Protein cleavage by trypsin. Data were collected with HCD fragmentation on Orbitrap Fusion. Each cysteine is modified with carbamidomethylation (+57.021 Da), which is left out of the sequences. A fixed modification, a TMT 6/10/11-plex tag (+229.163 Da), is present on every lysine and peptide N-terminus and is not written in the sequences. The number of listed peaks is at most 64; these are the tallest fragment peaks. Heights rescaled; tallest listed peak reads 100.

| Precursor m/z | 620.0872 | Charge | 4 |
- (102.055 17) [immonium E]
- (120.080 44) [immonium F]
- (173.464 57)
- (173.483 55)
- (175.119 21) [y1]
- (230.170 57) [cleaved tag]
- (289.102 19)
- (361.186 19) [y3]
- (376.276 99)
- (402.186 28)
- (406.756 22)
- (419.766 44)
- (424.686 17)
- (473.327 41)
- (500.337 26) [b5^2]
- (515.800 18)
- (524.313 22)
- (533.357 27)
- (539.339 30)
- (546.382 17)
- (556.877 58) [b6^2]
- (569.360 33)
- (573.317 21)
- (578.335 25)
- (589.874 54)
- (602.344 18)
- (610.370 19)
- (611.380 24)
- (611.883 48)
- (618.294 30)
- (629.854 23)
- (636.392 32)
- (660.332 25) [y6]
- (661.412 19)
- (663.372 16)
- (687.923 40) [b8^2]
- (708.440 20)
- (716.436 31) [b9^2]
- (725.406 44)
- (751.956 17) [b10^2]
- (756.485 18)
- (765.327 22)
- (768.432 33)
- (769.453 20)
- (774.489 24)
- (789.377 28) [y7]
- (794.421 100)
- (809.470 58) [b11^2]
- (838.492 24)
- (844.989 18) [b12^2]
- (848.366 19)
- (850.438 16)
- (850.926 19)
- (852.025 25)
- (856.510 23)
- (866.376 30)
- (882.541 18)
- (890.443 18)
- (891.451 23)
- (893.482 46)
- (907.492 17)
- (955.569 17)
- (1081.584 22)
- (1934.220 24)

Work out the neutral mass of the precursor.
The neutral mass is 2476.320 Da, from (m/z − 1.00728) × 4.

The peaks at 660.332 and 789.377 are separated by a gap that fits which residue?
Subtraction gives 129.045, which matches the residue mass of glutamate (E) (129.043).

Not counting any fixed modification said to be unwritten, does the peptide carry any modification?
None to report.

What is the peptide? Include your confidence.
GKLELLFDGADAEEAVGER [99%]

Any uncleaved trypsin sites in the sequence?
The count is 1, after K2.